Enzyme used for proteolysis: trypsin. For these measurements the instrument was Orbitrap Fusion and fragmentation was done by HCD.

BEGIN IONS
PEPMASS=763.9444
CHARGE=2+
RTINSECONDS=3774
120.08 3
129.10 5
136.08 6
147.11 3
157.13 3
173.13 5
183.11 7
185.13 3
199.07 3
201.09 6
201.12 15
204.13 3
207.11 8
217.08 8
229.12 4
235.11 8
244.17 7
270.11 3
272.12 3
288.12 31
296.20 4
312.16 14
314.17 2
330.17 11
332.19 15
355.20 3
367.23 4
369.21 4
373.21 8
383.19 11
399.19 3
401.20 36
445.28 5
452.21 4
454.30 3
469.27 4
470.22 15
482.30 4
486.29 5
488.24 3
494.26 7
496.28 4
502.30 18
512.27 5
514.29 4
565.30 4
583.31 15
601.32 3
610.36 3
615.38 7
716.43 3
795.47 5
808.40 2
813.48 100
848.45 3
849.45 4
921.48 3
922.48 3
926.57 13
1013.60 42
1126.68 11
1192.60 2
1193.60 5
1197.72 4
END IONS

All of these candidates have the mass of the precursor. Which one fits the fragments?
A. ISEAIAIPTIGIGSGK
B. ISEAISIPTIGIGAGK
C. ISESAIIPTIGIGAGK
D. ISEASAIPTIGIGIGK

Which one? B, ISEAISIPTIGIGAGK. b and y ions with a match: 10 for A, 17 for B, 14 for C and 8 for D.

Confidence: 0.99
Matched peaks: 129.10 [y1-H2O] | 147.11 [y1] | 157.13 [int. AI-CO] | 173.13 [a2] | 183.11 [b2-H2O] | 185.13 [int. AI] | 199.07 [int. SE-H2O] | 201.09 [int. EA] | 201.12 [b2] | 204.13 [y2] | 217.08 [int. SE] | 270.11 [int. SEA-H2O] | 288.12 [int. SEA] | 312.16 [b3-H2O] | 314.17 [int. EAI] | 330.17 [b3] | 332.19 [y4] | 369.21 [int. PTIG] | 373.21 [a4] | 383.19 [b4-H2O] | 401.20 [b4] | 445.28 [y5] | 482.30 [int. PTIGI] | 486.29 [a5] | 496.28 [b5-H2O] | 502.30 [y6] | 514.29 [b5] | 583.31 [b6-H2O] | 601.32 [b6] | 615.38 [y7] | 716.43 [y8] | 795.47 [y9-H2O] | 813.48 [y9] | 926.57 [y10] | 1013.60 [y11] | 1126.68 [y12] | 1197.72 [y13]